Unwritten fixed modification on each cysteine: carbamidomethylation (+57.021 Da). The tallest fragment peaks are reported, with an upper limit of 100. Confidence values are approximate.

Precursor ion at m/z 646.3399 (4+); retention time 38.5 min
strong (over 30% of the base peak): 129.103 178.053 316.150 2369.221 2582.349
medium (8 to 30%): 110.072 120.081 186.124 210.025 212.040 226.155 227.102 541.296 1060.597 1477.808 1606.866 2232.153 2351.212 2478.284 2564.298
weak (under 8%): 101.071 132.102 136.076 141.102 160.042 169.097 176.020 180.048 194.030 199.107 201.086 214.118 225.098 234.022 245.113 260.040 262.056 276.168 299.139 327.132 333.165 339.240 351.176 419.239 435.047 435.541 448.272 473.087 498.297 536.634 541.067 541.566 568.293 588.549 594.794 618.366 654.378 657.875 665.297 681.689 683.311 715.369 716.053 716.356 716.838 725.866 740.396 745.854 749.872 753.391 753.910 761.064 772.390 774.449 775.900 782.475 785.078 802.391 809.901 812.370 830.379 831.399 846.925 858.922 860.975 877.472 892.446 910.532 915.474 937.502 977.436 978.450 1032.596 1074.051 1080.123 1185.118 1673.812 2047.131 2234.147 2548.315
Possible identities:
#1 NVHSGSTFFKYYLQGAKIPKPEA - 99%
Formula: C121H180N30O33
Monoisotopic mass: 2581.3329 Da
Mass error: -0.9 ppm
Intensity explained: 56%
From protein: Inter-alpha-trypsin inhibitor heavy chain H4 (ITIH4, Q14624)
Taxon: Homo sapiens
Measured neutral mass: 2581.330 Da
Order taken from the database: N1-V2, S4-T7, Y12-Q14, G15-A16, P19-K20, P21-A23
Peaks accounted for:
- 316.150: y3 +PEA
- 541.296: y5 +PK
- 654.378: y6 +I
- 782.475: y7 +K
- 910.532: y9 +GA
- 657.875: y12^2 +YLQ
- 1477.808: y13 +Y
- 2232.153: y20
- 2369.221: y21 +H
- 1185.118: y21^2
- 214.118: b2 +NV
- 351.176: b3 +H
- 683.311: b7
- 830.379: b8 +F
- 977.436: b9 +F
- 201.086: y2-H2O
- 2351.212: y21-H2O
- 333.165: b3-H2O
- 665.297: b7-H2O
- 812.370: b8-H2O
- 186.124: a2
- 2582.349: precursor
- 199.107: int PE-CO
- 225.098: int HS
- 226.155: int PK
- 227.102: int PE
- 276.168: int FK
- 299.139: int YY-CO
- 327.132: int YY
- 339.240: int KIP
- 101.071: imm(Q)
- 110.072: imm(H)
- 120.081: imm(F)
- 136.076: imm(Y)

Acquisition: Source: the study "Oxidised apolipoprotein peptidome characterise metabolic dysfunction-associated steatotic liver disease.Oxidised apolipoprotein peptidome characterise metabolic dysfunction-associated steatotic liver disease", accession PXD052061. Organism of origin: Homo sapiens. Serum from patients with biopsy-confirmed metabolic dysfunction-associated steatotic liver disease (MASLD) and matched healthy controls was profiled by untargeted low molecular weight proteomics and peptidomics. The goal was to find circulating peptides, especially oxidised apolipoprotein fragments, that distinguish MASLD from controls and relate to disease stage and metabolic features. Sample conditions: material: serum. The peptides under study were measured in the absence of a protease digestion step. Data were collected on Q Exactive.